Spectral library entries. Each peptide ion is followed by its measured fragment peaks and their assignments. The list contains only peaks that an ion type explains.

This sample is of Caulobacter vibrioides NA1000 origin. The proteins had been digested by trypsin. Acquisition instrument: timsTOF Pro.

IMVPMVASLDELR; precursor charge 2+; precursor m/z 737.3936
217.137 0.05 <a(2)>; 245.130 0.20 <b(2)>; 399.207 0.17 <PMVA internal>; 417.245 0.17 <y(3)>; 441.251 0.08 <b(4)>; 532.270 0.06 <y(4)>; 565.795 0.67 <y(10)++>; 572.296 0.03 <b(5)>;
615.331 0.09 <y(11)++>; 615.834 0.10 <y(11)++ 13C>; 645.354 0.17 <y(5)>; 732.387 0.27 <y(6)>; 803.425 0.42 <y(7)>; 902.495 0.21 <y(8)>; 1033.523 0.04 <y(9)>; 1034.535 0.04 <y(9) 13C>;
1130.584 1.00 <y(10)>
How sure: confident, 99%

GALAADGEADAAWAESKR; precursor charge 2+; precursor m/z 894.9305
214.154 0.02 <a(3)>; 242.148 0.09 <b(3)>; 244.091 0.01 <ADG internal>; 285.193 0.05 <a(4)>; 313.185 0.04 <b(4)>; 315.128 0.01 <AADG internal>; 373.136 0.02 <ADGE internal>; 390.245 0.07 <y(3)>;
481.242 0.01 <b(6)-H2O>; 499.245 0.02 <b(6)>; 519.284 0.13 <y(4)>; 538.264 0.02 <b(7)-H2O>; 590.324 0.13 <y(5)>; 667.303 0.02 <b(8)-H2O>; 685.315 0.07 <b(8)>; 738.838 0.07 <y(14)++>;
776.409 0.13 <y(6)>; 830.906 0.02 <y(16)++>; 847.440 0.08 <y(7)>; 866.421 0.02 <y(17)++>; 871.380 0.05 <b(10)>; 885.919 0.02 <parent-H2O++>; 918.482 0.09 <y(8)>; 1013.457 0.01 <b(12)>;
1033.510 0.13 <y(9)>; 1104.541 0.14 <y(10)>; 1290.589 0.06 <y(12)>; 1405.630 0.16 <y(13)>; 1547.702 0.15 <y(15)>; 1788.849 1.00 <parent>
How sure: confident, 99%